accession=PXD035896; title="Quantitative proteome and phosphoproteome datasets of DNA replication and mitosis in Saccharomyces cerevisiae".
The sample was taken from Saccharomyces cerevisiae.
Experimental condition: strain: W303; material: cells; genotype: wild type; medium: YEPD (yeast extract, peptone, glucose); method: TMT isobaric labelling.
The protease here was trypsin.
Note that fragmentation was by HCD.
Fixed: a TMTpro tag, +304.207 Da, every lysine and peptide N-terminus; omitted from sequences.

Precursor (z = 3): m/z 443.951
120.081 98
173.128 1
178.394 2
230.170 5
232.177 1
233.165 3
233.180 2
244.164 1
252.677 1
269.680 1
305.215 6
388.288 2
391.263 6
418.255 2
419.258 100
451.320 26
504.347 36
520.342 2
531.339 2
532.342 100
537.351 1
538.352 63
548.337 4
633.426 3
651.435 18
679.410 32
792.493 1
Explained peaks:
419.258	y5-H2O++
532.342	b3
120.081	immonium F
538.352	y2
504.347	a3
679.410	b4
451.320	y1
651.435	y3
305.215	whole tag
633.426	y3-H2O
520.342	y2-H2O
269.680	y2++
792.493	b5
Proposed peptides: {"LGGFISK": "moderate"}